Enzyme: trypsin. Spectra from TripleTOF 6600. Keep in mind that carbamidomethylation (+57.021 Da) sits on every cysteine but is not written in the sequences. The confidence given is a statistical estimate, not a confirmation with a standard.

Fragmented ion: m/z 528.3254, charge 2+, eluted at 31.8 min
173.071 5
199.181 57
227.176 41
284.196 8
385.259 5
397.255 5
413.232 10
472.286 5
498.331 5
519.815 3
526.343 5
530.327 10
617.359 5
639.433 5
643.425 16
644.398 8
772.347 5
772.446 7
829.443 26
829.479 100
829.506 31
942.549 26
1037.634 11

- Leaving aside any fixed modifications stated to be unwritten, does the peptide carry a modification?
  No, nothing to report.

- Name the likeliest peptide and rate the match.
  LLGELLLER
Conf.: 0.99

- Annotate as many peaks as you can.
  a2 at 199.18, b2 at 227.18, b3 at 284.20, b4 at 413.23, a5 at 498.33, precursor-NH3 2+ at 519.82, b5 at 526.34, y4 at 530.33, y5 at 643.43, y6 at 772.45, y7 at 829.48, y8 at 942.55

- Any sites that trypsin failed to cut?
  It has none.

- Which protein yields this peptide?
  Mo25-like protein (T265_11684, A0A074Z252), residues 323 to 331; number of other genes with the same peptide: 1.

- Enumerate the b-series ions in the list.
  b2, b3, b4 and b5.

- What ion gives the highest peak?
  The ion observed at m/z 829.479 is y7. It represents the last 7 residues (GELLLER), charge 1+.